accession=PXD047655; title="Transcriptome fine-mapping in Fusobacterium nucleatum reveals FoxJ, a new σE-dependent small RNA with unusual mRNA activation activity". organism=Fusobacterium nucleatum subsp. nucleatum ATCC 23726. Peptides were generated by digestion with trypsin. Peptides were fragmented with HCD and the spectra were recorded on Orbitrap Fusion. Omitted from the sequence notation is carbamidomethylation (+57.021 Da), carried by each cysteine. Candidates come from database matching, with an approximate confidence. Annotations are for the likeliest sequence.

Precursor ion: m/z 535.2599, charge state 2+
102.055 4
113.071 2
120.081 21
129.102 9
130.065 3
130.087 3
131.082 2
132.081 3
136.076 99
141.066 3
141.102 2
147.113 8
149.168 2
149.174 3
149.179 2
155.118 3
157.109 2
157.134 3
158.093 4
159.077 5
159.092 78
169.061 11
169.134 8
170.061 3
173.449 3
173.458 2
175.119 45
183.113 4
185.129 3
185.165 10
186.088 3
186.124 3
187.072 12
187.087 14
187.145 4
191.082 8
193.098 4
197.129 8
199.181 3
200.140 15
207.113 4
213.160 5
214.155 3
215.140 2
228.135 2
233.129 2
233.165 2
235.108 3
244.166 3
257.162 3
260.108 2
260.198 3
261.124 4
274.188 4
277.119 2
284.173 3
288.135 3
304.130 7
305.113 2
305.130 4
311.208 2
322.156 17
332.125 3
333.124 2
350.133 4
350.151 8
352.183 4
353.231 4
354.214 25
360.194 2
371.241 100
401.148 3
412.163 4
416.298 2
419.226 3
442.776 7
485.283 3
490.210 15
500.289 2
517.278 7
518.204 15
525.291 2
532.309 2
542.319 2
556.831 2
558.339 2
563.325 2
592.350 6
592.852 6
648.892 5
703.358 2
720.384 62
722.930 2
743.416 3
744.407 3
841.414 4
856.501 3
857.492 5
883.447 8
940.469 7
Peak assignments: y1 at 175.12, y2 at 274.19, y3 at 371.24, y5 at 720.38, y6 at 883.45, y7 at 940.47, b2 at 187.07, b3 at 350.13, y1-H2O at 157.11, y1-NH3 at 158.09, y2-NH3 at 257.16, y3-H2O at 353.23, y3-NH3 at 354.21, y4-NH3 at 517.28, y5-NH3 at 703.36, y5-NH3^2+ at 352.18, b2-H2O at 169.06, b3-H2O at 332.13, b4-H2O at 518.20, a1 at 102.06, a2 at 159.08, internal PV-CO at 169.13, internal PV at 197.13, internal YP-CO at 233.13, internal YP at 261.12, internal YW-CO at 322.16, internal YW at 350.15, internal YPV at 360.19, imm Y at 136.08, imm W at 159.09
Interpretation: EGYWYPVR - confident, 99%
PTMs: none; Elemental formula: C52H68N12O13; Theoretical neutral mass: 1068.5029 Da; Mass error: +2.2 ppm; Matched intensity: 66%; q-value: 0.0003; Order taken from the database: W4-Y5